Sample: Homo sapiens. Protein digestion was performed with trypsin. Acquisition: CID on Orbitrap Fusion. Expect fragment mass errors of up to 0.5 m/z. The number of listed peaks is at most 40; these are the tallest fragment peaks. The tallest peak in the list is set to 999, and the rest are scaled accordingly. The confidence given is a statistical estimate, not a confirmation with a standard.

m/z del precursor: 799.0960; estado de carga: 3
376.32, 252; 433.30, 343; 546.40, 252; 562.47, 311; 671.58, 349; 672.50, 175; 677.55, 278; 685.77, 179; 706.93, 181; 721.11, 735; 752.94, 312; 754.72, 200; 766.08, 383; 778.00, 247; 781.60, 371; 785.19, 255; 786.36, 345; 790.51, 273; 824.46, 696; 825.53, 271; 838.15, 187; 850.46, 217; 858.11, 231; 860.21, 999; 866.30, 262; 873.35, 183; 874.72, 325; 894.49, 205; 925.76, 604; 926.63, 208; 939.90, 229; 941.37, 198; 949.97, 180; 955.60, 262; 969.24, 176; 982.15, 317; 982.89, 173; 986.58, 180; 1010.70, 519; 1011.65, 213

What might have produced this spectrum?
(tmt)-VAAC(cam)ELLHSMVMFMLGK(tmt) - 0.99

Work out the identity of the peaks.
860.21 = b13++ | 721.11 = b11++ | 824.46 = y5 | 925.76 = b14++ | 1010.70 = b16++ | 671.58 = b10++ | 786.36 = b12++ | 433.30 = y2 | 982.15 = b15++ | 562.47 = b8++ | 677.55 = y4 | 825.53 = y5 isotope | 955.60 = y6 | 546.40 = y3 | 376.32 = y1 | 873.35 = b6 | 986.58 = b7